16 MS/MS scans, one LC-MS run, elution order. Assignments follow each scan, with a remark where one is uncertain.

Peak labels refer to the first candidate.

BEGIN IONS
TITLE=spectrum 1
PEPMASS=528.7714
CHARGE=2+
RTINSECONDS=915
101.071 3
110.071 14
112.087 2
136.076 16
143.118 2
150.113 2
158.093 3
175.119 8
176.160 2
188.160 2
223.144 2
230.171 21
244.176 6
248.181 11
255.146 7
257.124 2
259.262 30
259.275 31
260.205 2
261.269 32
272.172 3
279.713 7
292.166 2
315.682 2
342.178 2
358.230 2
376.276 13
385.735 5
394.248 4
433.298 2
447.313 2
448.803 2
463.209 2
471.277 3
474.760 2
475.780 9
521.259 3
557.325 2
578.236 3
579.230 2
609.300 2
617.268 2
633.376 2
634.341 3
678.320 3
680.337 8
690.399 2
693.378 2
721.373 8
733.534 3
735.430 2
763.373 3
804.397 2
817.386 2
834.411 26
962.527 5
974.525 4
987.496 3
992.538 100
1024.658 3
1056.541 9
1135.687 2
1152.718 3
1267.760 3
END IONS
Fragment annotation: 230.171 is whole tag; 136.076 is Imm-Y; 1056.541 is precursor; 721.373 is b5-CH4SO; 680.337 is y6; 175.119 is y1; 255.146 is y2-NH3; 158.093 is y1-NH3; 471.277 is b3-CH4SO; 634.341 is b4-CH4SO; 272.172 is y2; 342.178 is y3-NH3; 112.087 is Imm-R-NH3; 609.300 is y5
Interpretation: [+229.1629]-M[+15.9949]ASYSPR
Reliability: 0.80
Other contenders: none

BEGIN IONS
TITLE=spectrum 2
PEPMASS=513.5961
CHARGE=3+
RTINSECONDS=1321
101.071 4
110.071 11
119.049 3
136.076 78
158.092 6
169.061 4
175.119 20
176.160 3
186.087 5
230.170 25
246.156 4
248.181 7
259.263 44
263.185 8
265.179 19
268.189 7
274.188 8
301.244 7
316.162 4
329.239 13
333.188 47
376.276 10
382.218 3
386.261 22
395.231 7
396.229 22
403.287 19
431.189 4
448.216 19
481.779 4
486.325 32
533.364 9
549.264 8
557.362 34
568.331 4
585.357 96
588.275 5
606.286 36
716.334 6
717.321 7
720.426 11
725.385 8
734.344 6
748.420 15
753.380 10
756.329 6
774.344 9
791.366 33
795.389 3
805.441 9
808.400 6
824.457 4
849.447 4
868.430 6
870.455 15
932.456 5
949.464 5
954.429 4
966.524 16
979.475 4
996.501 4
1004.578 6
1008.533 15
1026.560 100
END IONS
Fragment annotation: 585.357 is b4; 136.076 is Imm-Y; 333.188 is y3; 606.286 is y6; 557.362 is a4; 791.366 is y8; 486.325 is a3; 230.170 is whole tag; 386.261 is b2; 175.119 is y1; 448.216 is y4; 748.420 is b5; 329.239 is b1; 720.426 is a5; 774.344 is y8-NH3; 805.441 is b6; 549.264 is y5; 717.321 is y7-NH3; 301.244 is a1; 158.092 is y1-NH3; 734.344 is y7; 716.334 is y7-H2O; 588.275 is y6-H2O; 186.087 is internal GQ; 954.429 is y9; 568.331 is b4-NH3; 246.156 is y2; 431.189 is y4-NH3; 101.071 is Imm-Q; 316.162 is y3-NH3
Interpretation: [+229.1629]-VGQAYGQGTN[+0.9840]SAR
Reliability: 0.99
Other contenders: none
Molecular formula: C61[13C]4H104N19[15N]O23; Bond coverage: 11 of 12; Species: Bacillus subtilis

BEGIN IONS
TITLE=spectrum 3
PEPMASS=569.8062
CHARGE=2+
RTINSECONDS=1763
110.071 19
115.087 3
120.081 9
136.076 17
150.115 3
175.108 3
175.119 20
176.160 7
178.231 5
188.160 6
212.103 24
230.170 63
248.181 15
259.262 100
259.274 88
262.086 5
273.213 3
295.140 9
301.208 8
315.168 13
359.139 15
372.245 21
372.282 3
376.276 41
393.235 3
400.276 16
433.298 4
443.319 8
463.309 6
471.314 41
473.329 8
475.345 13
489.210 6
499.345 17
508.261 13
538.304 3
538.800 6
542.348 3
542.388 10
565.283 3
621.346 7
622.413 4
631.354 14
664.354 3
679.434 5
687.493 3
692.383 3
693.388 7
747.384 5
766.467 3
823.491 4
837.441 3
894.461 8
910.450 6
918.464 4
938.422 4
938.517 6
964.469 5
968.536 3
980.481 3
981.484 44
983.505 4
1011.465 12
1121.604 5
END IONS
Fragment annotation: 230.170 is whole tag; 175.119 is y1; 136.076 is Imm-Y; 631.354 is y7; 508.261 is b2; 621.346 is b3; 393.235 is b1; 692.383 is b4
Interpretation: [+229.1629]-YN[+0.9840]IASGGAR
Reliability: 0.60
Other contenders: none

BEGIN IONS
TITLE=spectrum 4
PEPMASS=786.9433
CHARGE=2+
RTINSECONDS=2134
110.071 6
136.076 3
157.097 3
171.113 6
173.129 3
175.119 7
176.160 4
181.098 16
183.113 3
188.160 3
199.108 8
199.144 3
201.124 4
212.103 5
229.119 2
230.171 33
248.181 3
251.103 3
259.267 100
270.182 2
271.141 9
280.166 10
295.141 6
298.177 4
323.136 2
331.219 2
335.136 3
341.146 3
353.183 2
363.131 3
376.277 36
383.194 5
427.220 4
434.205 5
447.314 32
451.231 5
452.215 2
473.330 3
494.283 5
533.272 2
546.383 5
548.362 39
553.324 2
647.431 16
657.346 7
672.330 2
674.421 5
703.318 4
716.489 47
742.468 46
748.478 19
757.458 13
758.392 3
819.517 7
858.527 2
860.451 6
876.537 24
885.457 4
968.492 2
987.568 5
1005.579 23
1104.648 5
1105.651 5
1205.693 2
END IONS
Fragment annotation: 548.362 is y3; 376.277 is y1; 230.171 is whole tag; 447.314 is y2; 876.537 is y7; 1005.579 is y8; 748.478 is y5; 647.431 is y4; 280.166 is internal PTV-H2O; 271.141 is b3; 819.517 is y6; 987.568 is y8-H2O; 1105.651 is y9 isotope; 1104.648 is y9; 451.231 is b5-H2O; 298.177 is internal PTV; 427.220 is internal PTVE; 157.097 is b2; 858.527 is y7-H2O; 452.215 is b5-NH3; 1205.693 is y10
Interpretation: VGNPTVEGATVTAK[+229.1629]
Reliability: 0.99
Other contenders: none
Molecular formula: C65[13C]4H118N17[15N]O23; Bond coverage: 12 of 13; Species: Bacillus subtilis

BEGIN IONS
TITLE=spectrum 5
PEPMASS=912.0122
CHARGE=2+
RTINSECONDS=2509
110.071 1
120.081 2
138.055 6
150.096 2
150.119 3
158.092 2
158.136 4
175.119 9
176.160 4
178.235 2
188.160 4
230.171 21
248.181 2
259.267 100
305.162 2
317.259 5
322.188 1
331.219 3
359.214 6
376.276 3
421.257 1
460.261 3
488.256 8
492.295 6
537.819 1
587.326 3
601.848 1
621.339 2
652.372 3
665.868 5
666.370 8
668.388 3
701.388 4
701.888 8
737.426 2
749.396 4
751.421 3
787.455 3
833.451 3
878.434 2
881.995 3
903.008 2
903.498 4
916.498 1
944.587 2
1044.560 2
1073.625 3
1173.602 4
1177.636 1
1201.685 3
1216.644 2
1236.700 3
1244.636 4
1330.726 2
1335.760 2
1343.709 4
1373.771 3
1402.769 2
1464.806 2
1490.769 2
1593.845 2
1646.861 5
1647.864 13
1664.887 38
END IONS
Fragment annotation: 230.171 is whole tag; 175.119 is y1; 701.888 is b8^2+ isotope; 488.256 is b2; 666.370 is b7^2+ isotope; 492.295 is y4; 359.214 is b1; 665.868 is b7^2+; 701.388 is b8^2+; 749.396 is y6; 587.326 is b3; 331.219 is a1; 1201.685 is b6; 1073.625 is b5; 460.261 is a2; 878.434 is y7; 120.081 is Imm-F; 305.162 is y2-NH3; 621.339 is y5; 944.587 is b4; 1330.726 is b7; 158.092 is y1-NH3; 322.188 is y2; 421.257 is y3
Interpretation: [+229.1629]-EEVK[+229.1629]EQEAVFR with an M+1 precursor
Reliability: 0.99
Other contenders: none
Molecular formula: C75[13C]8H134N18[15N]2O25; Bond coverage: 10 of 10; Species: Bacillus subtilis

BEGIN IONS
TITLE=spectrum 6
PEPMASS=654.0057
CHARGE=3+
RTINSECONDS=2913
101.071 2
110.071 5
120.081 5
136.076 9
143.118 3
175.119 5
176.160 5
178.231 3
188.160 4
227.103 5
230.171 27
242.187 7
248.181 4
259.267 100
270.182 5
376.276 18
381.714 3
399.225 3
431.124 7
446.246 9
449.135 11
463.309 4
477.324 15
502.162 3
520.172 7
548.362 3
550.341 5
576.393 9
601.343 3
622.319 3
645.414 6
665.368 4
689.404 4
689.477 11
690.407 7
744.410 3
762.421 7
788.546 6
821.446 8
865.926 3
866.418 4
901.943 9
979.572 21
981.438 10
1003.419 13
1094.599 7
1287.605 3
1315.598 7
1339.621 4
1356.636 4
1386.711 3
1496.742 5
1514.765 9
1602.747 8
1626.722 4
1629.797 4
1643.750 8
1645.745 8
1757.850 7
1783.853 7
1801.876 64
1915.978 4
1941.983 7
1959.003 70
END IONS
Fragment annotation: 230.171 is whole tag; 376.276 is y1; 477.324 is y2; 1003.419 is b6; 1514.765 is y11; 136.076 is Imm-Y; 446.246 is b2; 1094.599 is y8; 1315.598 is b9; 645.414 is y4; 1629.797 is y12; 866.418 is b5; 1386.711 is y10; 1287.605 is a9; 548.362 is y3; 101.071 is Imm-Q
Interpretation: [+229.1629]-TDQYEDVVNPATK[+229.1629] and a sodium ion in place of a proton (+21.982 Da), position not fixed by the fragments
Reliability: 0.90
Other contenders: none
Species: Bacillus subtilis

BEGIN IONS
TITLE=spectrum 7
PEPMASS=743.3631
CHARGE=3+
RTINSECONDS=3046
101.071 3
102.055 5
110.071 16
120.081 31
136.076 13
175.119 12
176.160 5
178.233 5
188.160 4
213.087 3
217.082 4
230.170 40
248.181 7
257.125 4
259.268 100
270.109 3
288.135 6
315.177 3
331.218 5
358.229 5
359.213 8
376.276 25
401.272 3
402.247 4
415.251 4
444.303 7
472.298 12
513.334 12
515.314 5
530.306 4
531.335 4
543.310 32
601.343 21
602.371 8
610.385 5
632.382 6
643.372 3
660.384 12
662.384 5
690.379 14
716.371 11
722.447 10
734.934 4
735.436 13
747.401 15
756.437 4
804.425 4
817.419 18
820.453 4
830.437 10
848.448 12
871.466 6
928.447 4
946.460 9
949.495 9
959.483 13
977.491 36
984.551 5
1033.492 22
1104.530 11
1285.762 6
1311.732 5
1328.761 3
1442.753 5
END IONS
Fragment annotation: 230.170 is whole tag; 977.491 is b7; 543.310 is b3; 120.081 is Imm-F; 1033.492 is y9; 601.343 is y5; 817.419 is y7; 747.401 is b5; 690.379 is b4; 959.483 is b7-H2O; 175.119 is y1; 848.448 is b6; 1104.530 is y10; 716.371 is y6; 830.437 is b6-H2O; 949.495 is a7; 946.460 is y8; 102.055 is Imm-E; 662.384 is a4; 515.314 is a3; 358.229 is b1; 820.453 is a6; 415.251 is b2; 257.125 is internal QQ; 402.247 is y3; 530.306 is y4; 928.447 is y8-H2O; 217.082 is internal SE; 101.071 is Imm-Q
Interpretation: [+229.1629]-QGQFGTEFASETDAQQVR
Reliability: 0.99
Other contenders: none
Molecular formula: C92[13C]4H147N26[15N]O34; Bond coverage: 16 of 17

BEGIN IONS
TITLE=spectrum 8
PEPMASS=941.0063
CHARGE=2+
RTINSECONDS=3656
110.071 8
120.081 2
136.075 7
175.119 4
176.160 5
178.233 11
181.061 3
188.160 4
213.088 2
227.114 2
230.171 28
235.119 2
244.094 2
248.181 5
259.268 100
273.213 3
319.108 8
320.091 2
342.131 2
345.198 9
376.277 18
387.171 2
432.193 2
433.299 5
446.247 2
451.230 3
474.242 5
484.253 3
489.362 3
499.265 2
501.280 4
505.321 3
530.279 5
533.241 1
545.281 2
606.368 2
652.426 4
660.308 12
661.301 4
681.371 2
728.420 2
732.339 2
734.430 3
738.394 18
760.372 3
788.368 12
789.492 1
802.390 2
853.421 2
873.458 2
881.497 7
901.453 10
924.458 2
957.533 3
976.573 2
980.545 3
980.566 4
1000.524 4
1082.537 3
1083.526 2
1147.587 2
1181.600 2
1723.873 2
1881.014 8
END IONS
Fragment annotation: 230.171 is whole tag; 376.277 is y1; 660.308 is b4; 788.368 is b5; 901.453 is b6; 345.198 is b1; 1881.014 is precursor; 881.497 is y5; 474.242 is b2; 980.566 is y6; 1000.524 is b7; 734.430 is y4; 505.321 is y2; 760.372 is a5; 873.458 is a6; 120.081 is Imm-F; 606.368 is y3; 446.247 is a2; 545.281 is b3; 1147.587 is b8
Interpretation: [+229.1629]-N[+0.9840]EADQLVFQTEK[+229.1629]
Reliability: 0.99
Other contenders: none
Molecular formula: C77[13C]8H135N17[15N]2O28; Bond coverage: 11 of 11; Species: Bacillus subtilis

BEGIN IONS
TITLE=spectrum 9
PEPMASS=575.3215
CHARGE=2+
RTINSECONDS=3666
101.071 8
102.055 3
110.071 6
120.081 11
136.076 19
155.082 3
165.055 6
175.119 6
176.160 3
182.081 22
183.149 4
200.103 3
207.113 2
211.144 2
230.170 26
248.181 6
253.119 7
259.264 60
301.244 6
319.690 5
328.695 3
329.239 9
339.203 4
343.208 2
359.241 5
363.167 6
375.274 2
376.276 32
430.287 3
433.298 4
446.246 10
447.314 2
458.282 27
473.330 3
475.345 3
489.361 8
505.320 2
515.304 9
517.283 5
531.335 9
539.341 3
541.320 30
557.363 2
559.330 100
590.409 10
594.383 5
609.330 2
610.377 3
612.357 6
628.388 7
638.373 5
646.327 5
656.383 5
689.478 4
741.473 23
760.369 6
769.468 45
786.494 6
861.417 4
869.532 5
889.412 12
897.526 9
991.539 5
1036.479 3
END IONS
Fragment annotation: 559.330 is b3; 769.468 is b5; 541.320 is b3-H2O; 458.282 is b2; 230.170 is whole tag; 741.473 is a5; 182.081 is y1; 136.076 is Imm-Y; 897.526 is b6; 531.335 is a3; 329.239 is b1; 101.071 is Imm-Q; 628.388 is a4; 253.119 is y2; 301.244 is a1; 363.167 is y3-H2O; 638.373 is b4-H2O; 869.532 is a6; 656.383 is b4; 183.149 is internal PL-CO; 339.203 is internal PLQ; 200.103 is internal QA; 102.055 is Imm-E; 430.287 is a2; 211.144 is internal PL
Interpretation: [+229.1629]-VETPLQAY
Reliability: 0.99
Other contenders: none
Molecular formula: C50[13C]4H85N10[15N]O16; Bond coverage: 7 of 7; Species: Bacillus subtilis

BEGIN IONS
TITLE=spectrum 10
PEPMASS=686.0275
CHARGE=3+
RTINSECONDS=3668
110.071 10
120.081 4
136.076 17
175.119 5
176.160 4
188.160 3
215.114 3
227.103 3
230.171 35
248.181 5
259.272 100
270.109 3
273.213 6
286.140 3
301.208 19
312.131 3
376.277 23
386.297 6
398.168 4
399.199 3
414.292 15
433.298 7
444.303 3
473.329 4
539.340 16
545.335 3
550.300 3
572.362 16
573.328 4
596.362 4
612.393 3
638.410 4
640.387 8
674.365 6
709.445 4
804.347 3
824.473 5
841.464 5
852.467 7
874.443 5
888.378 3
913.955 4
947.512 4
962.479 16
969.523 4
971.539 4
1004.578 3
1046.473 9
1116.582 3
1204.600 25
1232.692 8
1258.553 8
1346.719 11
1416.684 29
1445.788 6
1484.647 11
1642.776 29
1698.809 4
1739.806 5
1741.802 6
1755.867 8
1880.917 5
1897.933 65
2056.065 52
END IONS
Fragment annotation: 2056.065 is precursor; 230.171 is whole tag; 1642.776 is y13; 1416.684 is y11; 1204.600 is y9; 376.277 is y1; 301.208 is b1; 136.076 is Imm-Y; 539.340 is y2; 414.292 is b2; 1755.867 is y14; 640.387 is b4; 852.467 is b6; 273.213 is a1; 386.297 is a2; 824.473 is a6; 612.393 is a4; 1116.582 is b8
Interpretation: [+229.1629]-ALPEPDIEAGSGEYK[+229.1629] + a sodium ion in place of a proton (+21.982 Da) (site open)
Reliability: 0.90
Other contenders: none

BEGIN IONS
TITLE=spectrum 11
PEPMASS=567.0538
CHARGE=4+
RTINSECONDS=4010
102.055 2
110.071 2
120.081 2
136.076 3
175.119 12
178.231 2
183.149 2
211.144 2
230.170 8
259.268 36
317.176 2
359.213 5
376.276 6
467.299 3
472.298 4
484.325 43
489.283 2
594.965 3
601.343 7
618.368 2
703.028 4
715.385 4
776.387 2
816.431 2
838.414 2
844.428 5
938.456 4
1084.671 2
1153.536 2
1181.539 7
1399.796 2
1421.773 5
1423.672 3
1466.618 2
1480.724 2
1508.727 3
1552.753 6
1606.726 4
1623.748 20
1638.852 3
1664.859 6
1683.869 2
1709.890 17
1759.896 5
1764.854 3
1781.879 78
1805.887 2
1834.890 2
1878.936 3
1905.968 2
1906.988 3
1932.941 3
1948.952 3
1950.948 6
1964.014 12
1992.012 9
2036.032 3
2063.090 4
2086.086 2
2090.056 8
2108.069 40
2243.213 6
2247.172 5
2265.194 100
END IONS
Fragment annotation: 2265.194 is precursor; 1781.879 is b10; 484.325 is y4; 1964.014 is a12; 175.119 is y1; 1992.012 is b12; 230.170 is whole tag; 1181.539 is b7; 601.343 is b3; 1664.859 is y11; 844.428 is b5; 1421.773 is y9; 359.213 is b1; 472.298 is b2; 715.385 is b4; 1906.988 is y13; 1764.854 is b10-NH3; 1878.936 is b11; 467.299 is y4-NH3; 816.431 is a5; 1084.671 is y7; 1153.536 is a7; 102.055 is Imm-E
Interpretation: [+229.1629]-EIENEWEQK[+229.1629]DPLVR and a sodium ion in place of a proton (+21.982 Da), position not fixed by the fragments
Reliability: 0.90
Other contenders: none
Species: Bacillus subtilis

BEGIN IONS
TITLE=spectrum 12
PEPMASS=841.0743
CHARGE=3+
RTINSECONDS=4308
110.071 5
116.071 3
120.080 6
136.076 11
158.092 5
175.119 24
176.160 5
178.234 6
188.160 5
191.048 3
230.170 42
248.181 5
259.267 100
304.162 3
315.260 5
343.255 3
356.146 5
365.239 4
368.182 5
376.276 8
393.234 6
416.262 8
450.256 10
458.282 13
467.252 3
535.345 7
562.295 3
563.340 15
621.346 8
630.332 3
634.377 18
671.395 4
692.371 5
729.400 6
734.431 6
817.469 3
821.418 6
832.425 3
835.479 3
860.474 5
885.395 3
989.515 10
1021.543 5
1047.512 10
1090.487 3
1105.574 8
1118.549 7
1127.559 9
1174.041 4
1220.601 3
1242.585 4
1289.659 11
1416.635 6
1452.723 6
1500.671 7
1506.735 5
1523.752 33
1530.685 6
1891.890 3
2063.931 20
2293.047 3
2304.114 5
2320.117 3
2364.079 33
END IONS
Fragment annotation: 230.170 is whole tag; 175.119 is y1; 2063.931 is y18; 458.282 is b2; 136.076 is Imm-Y; 621.346 is b3; 1105.574 is y10; 1500.671 is y13; 1416.635 is b10; 729.400 is y7; 1530.685 is b11; 734.431 is b4; 1021.543 is b7; 315.260 is a1; 158.092 is y1-NH3; 1242.585 is y11; 1891.890 is b14; 630.332 is y6; 343.255 is b1; 885.395 is y16-H2O^2+; 817.469 is b5-H2O; 835.479 is b5
Interpretation: [+229.1629]-IDYLTADEEDNYVVAQANAR with a sodium ion in place of a proton (+21.982 Da); the site is not settled
Reliability: 0.90
Other contenders: none
Species: Bacillus subtilis

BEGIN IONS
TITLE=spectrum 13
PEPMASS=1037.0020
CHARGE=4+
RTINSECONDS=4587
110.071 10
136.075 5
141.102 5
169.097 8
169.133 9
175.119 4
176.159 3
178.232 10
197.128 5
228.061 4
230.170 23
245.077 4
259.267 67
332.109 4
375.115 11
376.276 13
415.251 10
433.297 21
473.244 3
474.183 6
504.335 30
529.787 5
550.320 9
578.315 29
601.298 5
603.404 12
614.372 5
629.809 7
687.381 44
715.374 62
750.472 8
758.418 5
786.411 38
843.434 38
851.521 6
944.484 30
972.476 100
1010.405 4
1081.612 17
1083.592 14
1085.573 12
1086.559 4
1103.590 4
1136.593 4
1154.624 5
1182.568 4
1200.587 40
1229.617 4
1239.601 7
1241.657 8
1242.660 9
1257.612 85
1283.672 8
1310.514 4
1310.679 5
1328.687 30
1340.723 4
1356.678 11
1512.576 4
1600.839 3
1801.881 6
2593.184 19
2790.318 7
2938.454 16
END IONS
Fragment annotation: 504.335 is y3; 578.315 is b3; 230.170 is whole tag; 433.297 is y2; 1081.612 is y8; 376.276 is y1; 603.404 is y4; 415.251 is b2; 550.320 is a3; 1283.672 is y10; 750.472 is y5; 851.521 is y6; 136.075 is Imm-Y
Interpretation: [+229.1629]-GQYQAGEIDGVPVPSYTEEDNVAPDSN[+0.9840]TETFVAGK[+229.1629] with an M+1 precursor
Reliability: 0.50
Other contenders: [+229.1629]-GQYQAGEIDGVPVPSYTEEDN[+0.9840]VAPDSN[+0.9840]TETFVAGK[+229.1629] 0.30; [+229.1629]-GQYQ[+0.9840]AGEIDGVPVPSYTEEDNVAPDSN[+0.9840]TETFVAGK[+229.1629] 0.05
Species: Bacillus subtilis

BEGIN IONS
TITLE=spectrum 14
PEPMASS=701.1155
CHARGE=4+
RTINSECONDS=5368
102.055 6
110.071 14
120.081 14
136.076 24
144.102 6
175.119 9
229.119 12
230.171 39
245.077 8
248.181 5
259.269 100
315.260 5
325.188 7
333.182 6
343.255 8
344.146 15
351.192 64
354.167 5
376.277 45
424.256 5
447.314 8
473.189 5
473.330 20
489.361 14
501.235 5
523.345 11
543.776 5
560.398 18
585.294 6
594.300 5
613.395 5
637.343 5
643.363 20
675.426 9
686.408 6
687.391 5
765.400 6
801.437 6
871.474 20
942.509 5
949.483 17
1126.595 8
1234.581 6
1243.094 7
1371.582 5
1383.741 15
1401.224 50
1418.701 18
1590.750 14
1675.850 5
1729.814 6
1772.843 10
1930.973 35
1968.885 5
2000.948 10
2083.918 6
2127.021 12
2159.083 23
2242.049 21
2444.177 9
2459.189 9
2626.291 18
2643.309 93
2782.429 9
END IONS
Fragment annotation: 1401.224 is precursor^2+; 376.277 is y1; 230.171 is whole tag; 1930.973 is y15; 136.076 is Imm-Y; 2159.083 is y17; 2242.049 is b18; 871.474 is b6; 643.363 is b4; 1418.701 is y10; 560.398 is y3; 1383.741 is b11; 344.146 is internal DID; 489.361 is y2; 1590.750 is y12; 2127.021 is b17; 2459.189 is y20; 675.426 is y4; 343.255 is b1; 1126.595 is y8; 102.055 is Imm-E; 765.400 is b12-NH3^2+; 1729.814 is y13-NH3; 942.509 is b7; 1675.850 is b13; 315.260 is a1
Interpretation: [+229.1629]-IANDIDAIRGDYENLSDDALK[+229.1629] + a sodium ion in place of a proton (+21.982 Da) (site open)
Reliability: 0.90
Other contenders: none
Species: Bacillus subtilis

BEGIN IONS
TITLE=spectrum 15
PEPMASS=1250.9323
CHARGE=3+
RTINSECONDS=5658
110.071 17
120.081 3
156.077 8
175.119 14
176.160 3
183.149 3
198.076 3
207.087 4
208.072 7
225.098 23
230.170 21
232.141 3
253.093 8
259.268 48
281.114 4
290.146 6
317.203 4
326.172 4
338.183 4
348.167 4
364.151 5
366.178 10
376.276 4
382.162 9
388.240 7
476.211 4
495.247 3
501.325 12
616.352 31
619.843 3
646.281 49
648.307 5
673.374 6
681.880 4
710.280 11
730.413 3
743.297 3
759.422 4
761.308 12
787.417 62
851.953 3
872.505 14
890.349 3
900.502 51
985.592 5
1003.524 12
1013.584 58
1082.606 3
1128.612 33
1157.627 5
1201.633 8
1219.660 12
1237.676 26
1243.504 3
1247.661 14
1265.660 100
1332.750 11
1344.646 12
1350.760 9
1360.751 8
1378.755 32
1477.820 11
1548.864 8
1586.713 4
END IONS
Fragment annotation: 787.417 is b6; 1013.584 is b8; 900.502 is b7; 646.281 is y6-CH4SO; 1128.612 is b9; 1378.755 is b11; 616.352 is b4; 225.098 is internal N[+0.9840]H-CO; 230.170 is whole tag; 110.071 is Imm-H; 872.505 is a7; 175.119 is y1; 1247.661 is b10-H2O; 501.325 is b3; 1477.820 is b12; 710.280 is y6; 366.178 is internal LN[+0.9840]H; 1350.760 is a11; 1360.751 is b11-H2O; 1548.864 is b13; 253.093 is internal N[+0.9840]H; 388.240 is b2; 673.374 is b5; 290.146 is y2; 985.592 is a8; 317.203 is b1; 759.422 is a6; 326.172 is internal PLD; 730.413 is b12-H2O^2+; 120.081 is Imm-F
Interpretation: [+229.1629]-SALDGNLLN[+0.9840]HLVAFENYPLDQELENGSM[+15.9949]EDR with an M+1 precursor
Reliability: 0.55
Other contenders: [+229.1629]-SALDGNLLN[+0.9840]HLVAFENYPLDQELEN[+0.9840]GSM[+15.9949]EDR 0.25; [+229.1629]-SALDGNLLN[+0.9840]HLVAFEN[+0.9840]YPLDQELENGSM[+15.9949]EDR 0.05
Species: Bacillus subtilis

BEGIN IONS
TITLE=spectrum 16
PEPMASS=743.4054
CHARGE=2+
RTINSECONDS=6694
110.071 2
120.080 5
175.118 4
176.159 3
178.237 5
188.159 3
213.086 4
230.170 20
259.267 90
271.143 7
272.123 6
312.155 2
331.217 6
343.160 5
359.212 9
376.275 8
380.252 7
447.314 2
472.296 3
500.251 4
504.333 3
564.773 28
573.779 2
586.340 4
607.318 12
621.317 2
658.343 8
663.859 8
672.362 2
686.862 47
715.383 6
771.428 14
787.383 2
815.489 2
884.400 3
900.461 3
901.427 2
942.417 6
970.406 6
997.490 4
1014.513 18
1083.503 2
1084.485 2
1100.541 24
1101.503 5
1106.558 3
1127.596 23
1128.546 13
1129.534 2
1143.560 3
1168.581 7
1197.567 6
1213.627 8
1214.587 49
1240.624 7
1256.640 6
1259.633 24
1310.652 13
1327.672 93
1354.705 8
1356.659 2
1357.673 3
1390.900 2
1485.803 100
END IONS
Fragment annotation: 1485.803 is precursor; 1100.541 is a7; 1127.596 is y9; 230.170 is whole tag; 1014.513 is y8; 771.428 is y6; 1128.546 is b7; 359.212 is b1; 1354.705 is b9; 715.383 is b4; 331.217 is a1; 586.340 is b3; 997.490 is y8-NH3; 900.461 is y7; 472.296 is b2; 672.362 is y5
Interpretation: [+229.1629]-ELNEVYELLL and a sodium ion in place of a proton (+21.982 Da), position not fixed by the fragments
Reliability: 0.40
Other contenders: none

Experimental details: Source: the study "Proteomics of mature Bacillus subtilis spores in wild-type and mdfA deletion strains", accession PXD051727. The specimen is from Bacillus subtilis PY79. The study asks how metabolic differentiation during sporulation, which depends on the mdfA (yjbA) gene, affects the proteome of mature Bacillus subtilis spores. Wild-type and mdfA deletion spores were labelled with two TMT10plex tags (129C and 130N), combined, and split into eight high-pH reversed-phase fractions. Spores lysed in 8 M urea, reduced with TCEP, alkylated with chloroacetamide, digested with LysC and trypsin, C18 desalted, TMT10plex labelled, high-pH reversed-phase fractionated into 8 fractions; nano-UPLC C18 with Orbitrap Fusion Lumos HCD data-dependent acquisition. Sample conditions: strain: PY79; material: mature spores; extract: high pH reversed-phase peptide fraction; fraction: 2. Digestion protease: trypsin.